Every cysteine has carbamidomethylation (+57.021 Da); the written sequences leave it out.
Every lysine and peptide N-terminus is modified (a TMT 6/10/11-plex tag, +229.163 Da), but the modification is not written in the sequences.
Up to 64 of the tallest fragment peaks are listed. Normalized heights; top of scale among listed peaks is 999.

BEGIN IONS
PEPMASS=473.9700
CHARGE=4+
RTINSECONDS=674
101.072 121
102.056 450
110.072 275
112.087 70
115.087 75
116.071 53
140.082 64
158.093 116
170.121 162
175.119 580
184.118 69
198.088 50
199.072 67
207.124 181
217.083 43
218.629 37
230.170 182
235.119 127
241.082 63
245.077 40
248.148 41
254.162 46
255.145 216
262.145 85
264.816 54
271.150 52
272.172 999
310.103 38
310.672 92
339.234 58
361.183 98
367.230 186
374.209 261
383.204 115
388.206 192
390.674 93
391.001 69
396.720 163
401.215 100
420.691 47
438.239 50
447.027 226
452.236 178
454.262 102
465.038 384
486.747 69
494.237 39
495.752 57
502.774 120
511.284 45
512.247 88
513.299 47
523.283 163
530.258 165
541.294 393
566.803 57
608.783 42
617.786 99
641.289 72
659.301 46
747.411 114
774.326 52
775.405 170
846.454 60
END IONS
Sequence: HSSPHQSEDEEEPR, probability 0.99
Error: +0.5 ppm | Matched intensity: 73% | Bond coverage: 12 of 13 | Protein match: Glycogen [starch] synthase, muscle (Gys1, Q9Z1E4) | Position in protein: 651-664 | Taxon: Mus musculus
Ions assigned: y2 272.17, y1 175.12, Imm-E 102.06, b3 541.29, Imm-H 110.07, y2-17 255.15, b5(2+) 388.21, b1 367.23, tag ion 230.17, internal-PH-28 207.12, b6(2+) 452.24, b5 775.41, y4 530.26, b3-18 523.28, internal-PH 235.12, Imm-Q 101.07, y1-17 158.09, y3-18 383.20, a5 747.41, b2 454.26, y3 401.22, b9(2+) 617.79, b4-18(2+) 310.67, y4-18 512.25, b3-18(2+) 262.15, y5-18 641.29, Imm-R-17 112.09, b7-18(2+) 486.75, b1(2+) 184.12, internal-SE-18 199.07, a1 339.23, b7(2+) 495.75, b3(2+) 271.15, y6 774.33, a3 513.30, y5 659.30, y2-18 254.16, internal-SE 217.08, b9-18(2+) 608.78, internal-ED 245.08, b2-18(2+) 218.63

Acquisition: Material from Mus musculus was analysed. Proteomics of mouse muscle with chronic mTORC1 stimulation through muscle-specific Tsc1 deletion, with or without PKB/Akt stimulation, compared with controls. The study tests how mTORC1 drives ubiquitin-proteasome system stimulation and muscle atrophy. Sample details: material: skeletal muscle. Protein cleavage by trypsin. Mass spectrometer used: Q Exactive HF.